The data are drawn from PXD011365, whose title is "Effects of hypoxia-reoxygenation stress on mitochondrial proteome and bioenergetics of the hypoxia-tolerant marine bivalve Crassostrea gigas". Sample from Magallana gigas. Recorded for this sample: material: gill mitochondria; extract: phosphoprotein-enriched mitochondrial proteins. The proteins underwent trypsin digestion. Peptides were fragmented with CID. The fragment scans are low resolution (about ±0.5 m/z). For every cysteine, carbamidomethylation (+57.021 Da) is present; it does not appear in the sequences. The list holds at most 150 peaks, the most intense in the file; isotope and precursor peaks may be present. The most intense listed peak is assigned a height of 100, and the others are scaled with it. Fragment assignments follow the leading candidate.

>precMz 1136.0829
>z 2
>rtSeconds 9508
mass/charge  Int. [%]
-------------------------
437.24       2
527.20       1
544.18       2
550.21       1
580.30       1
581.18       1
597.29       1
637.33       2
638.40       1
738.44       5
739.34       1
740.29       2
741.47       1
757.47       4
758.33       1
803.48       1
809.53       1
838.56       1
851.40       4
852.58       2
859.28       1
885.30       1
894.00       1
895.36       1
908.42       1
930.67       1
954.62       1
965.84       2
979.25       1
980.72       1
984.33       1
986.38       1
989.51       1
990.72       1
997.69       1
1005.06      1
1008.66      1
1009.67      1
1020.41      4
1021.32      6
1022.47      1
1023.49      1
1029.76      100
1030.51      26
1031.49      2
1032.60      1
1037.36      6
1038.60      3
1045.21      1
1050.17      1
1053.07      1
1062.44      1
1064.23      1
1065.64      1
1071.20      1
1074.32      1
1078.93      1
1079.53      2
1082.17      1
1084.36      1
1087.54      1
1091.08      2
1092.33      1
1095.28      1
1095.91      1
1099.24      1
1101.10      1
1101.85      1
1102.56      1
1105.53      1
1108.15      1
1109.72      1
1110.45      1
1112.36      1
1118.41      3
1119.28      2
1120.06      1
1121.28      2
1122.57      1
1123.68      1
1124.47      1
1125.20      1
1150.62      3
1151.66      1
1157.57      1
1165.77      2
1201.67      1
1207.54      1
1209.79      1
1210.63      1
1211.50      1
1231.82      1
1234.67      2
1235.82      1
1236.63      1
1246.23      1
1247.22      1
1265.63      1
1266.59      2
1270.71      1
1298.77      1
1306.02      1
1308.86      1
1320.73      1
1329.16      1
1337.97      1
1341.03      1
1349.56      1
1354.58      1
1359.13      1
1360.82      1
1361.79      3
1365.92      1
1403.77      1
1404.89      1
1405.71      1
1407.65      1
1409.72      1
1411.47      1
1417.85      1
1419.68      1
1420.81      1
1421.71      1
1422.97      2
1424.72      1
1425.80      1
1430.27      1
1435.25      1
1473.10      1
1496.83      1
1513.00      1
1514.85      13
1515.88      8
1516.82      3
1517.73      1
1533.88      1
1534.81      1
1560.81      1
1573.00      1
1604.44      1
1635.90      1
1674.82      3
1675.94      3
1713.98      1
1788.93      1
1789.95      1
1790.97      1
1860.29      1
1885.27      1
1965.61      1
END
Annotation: y5 at 637.33, y6 +T at 738.44, y7 +L at 851.40, y8 +W at 1037.36, y9 +L at 1150.62, y13 at 1514.85, y14 +C at 1674.82, y18^2+ at 1029.76, b7 at 757.47, y5 isotope at 638.40, b7 isotope at 758.33, y7 isotope at 852.58, y9 isotope at 1151.66, y14 isotope at 1675.94
Plausible peptides:
1. NVPTANCPGPILWLTSLFDR	99%
PTMs: only the fixed ones; Formula: C103H159N27O29S; Monoisotopic mass: 2270.1518 Da; Precursor mass error: -0.2 ppm; Backbone bonds with an ion: 8 of 19; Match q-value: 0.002; Residues whose order the peaks leave open: N1-V2, P3-N6, P8-I11, S16-R20